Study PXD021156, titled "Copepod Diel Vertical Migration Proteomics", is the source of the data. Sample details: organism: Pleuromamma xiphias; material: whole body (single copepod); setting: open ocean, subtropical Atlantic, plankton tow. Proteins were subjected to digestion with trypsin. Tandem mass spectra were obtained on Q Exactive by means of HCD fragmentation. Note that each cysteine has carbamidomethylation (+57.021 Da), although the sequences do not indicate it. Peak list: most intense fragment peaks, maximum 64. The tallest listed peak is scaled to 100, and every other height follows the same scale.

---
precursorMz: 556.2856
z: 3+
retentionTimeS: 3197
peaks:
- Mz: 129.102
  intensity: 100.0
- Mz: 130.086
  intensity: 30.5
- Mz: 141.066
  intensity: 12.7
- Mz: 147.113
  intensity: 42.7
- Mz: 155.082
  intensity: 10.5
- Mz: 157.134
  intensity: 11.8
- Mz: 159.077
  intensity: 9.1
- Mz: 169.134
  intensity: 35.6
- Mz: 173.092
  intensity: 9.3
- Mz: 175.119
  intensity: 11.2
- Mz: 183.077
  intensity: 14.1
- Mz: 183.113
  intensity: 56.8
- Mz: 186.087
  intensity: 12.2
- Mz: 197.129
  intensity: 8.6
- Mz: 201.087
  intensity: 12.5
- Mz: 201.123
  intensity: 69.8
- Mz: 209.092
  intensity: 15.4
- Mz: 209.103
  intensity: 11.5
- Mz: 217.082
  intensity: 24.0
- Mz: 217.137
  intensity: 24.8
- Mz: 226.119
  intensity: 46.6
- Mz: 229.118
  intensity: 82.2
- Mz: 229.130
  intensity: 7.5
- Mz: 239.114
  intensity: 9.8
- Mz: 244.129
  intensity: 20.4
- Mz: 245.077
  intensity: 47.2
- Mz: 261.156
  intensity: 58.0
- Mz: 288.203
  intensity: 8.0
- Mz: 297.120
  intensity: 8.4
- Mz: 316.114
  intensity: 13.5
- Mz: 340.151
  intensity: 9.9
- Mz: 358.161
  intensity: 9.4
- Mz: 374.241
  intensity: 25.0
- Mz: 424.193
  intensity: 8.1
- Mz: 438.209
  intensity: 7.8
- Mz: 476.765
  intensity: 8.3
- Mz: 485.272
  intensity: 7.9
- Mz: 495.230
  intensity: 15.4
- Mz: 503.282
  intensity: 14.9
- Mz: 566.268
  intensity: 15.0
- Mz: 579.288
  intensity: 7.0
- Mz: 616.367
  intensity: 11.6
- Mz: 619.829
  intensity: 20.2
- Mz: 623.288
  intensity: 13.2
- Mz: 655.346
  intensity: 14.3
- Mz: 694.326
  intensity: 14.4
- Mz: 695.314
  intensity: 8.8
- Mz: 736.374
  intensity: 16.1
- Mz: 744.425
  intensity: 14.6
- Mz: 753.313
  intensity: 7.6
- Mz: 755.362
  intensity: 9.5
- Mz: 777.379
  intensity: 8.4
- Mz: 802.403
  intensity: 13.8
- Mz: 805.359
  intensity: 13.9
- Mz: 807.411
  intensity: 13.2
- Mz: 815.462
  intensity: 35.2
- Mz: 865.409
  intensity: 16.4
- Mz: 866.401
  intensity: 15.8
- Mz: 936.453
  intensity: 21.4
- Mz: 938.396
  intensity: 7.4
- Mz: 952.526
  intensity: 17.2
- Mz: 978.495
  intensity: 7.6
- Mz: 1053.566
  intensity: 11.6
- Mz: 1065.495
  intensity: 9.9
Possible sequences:
* LDEAGGHTAAQIELNK | 99%
Formula: C70H115N21O26; Bond coverage: 11 of 15; Observed mass: 1665.835 Da; Order not fixed by the main ion series: G5-A9
Annotated peaks:
129.10 → y1-18
130.09 → y1-17
147.11 → y1
186.09 → int. AGG
201.12 → a2
229.12 → b2
244.13 → y2-17
261.16 → y2
316.11 → int. DEA
340.15 → b3-18
358.16 → b3
374.24 → y3
485.27 → y4-18
503.28 → y4
616.37 → y5
619.83 → y12^2
655.35 → y13^2
744.43 → y6
777.38 → y15^2
815.46 → y7